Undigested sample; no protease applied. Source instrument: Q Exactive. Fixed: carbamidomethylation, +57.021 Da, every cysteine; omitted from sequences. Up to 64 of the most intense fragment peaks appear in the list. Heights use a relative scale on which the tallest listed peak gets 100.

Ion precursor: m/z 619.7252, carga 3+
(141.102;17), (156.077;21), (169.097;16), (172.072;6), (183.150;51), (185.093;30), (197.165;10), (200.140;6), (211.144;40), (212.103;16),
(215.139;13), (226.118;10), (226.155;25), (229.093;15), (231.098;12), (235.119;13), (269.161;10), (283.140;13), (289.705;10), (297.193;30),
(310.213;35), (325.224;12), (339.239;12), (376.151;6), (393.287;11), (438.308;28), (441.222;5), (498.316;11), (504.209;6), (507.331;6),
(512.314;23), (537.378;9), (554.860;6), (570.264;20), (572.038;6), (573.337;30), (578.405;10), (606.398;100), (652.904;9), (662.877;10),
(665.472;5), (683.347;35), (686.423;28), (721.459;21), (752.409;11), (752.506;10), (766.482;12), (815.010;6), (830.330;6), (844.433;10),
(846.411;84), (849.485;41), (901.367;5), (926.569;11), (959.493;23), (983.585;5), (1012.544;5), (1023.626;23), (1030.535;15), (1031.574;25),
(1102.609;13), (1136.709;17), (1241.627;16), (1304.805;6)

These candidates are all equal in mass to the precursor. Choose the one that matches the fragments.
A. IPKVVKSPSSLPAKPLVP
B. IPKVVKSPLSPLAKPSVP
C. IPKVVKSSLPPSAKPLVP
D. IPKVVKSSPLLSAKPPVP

Candidate A: IPKVVKSPSSLPAKPLVP. Count the b and y ions that match: 13 for A, 7 for B, 9 for C and 7 for D.

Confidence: very high, 99%
Explained peaks:
  215.139 y2 +VP
  721.459 y7
  211.144 b2 +IP
  339.239 b3 +K
  438.308 b4 +V
  537.378 b5 +V
  665.472 b6 +K
  752.506 b7 +S
  1023.626 b10 +PSS
  512.314 b10++
  1136.709 b11 +L
  1304.805 b13 +PA
  652.904 b13++
  310.213 y3-H2O
  815.010 y16-H2O++
  183.150 a2
  297.193 internal PAK
  325.224 internal PKV
  507.331 internal PAKPL
  606.398 internal PAKPLV